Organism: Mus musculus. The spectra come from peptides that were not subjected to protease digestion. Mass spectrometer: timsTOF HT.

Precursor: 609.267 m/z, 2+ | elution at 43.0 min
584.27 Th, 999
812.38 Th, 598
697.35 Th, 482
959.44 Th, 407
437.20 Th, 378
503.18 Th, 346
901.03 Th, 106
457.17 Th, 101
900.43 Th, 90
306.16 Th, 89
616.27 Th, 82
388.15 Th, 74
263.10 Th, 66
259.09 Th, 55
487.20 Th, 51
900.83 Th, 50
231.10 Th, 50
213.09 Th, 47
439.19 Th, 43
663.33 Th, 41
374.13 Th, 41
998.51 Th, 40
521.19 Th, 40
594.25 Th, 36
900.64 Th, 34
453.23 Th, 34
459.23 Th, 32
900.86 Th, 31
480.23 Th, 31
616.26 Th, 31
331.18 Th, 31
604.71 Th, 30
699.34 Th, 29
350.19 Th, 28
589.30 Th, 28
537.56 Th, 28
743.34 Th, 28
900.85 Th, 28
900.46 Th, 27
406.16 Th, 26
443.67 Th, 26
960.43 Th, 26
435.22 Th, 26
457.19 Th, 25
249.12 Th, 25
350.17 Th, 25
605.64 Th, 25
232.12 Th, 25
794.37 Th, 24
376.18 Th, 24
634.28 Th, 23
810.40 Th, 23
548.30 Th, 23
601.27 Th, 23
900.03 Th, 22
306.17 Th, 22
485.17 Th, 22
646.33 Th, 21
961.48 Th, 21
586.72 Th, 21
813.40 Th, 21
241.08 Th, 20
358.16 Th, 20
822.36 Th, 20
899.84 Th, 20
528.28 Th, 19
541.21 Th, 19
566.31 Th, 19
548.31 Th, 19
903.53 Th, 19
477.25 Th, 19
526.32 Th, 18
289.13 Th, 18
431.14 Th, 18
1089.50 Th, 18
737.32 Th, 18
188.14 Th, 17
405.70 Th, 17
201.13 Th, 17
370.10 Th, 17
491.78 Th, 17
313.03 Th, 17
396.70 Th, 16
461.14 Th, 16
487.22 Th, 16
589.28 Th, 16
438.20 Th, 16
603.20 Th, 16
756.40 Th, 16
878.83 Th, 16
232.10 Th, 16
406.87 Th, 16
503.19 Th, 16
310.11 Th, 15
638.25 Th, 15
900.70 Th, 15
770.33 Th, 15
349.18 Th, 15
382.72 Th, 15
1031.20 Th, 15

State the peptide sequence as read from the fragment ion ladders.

Precursor m/z 609.267, charge 2+, neutral mass 1216.519 Da.

From the C-terminus, the y series, with water plus one proton (19.018) as its origin:
y2 306.16: +287.14 = maybe M + R, or T + W; order not shown
y3 437.20: +131.04 = M
y4 584.27: +147.07 = F
y5 697.35: +113.08 = L/I
y6 812.38: +115.03 = D
y7 959.44: +147.06 = F
Gap from the last y ion to MH+: 258.09 = tentatively E + E

b ladder, starting at 1.007 for a proton, read from the N-terminus:
b2 259.09: +258.08 = tentatively E + E
b3 406.16: +147.07 = F
b4 521.19: +115.03 = D
b5 634.28: +113.09 = L/I

Putting the steps together: (258.08 Da)FDLFM(287.14 Da). This is not a full sequence. L is written for L/I.

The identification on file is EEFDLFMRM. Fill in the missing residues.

EE accounts for the 258.08 gap (calc. 258.085).
RM accounts for the 287.14 gap (calc. 287.142).
Whole peptide: calculated 1216.526 Da, measured 1216.519.

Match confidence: 99%
Fragment matches:
231.10,a2
241.08,b2-H2O
259.09,b2
263.10,internal-FD
289.13,y2-NH3
306.16,y2
349.18,y5++
388.15,b3-H2O
406.16,b3
435.22,internal-FMR
437.20,y3
480.23,y7++
503.18,b4-H2O
521.19,b4
584.27,y4
616.26,b5-H2O
634.28,b5
697.35,y5
794.37,y6-H2O
812.38,y6
959.44,y7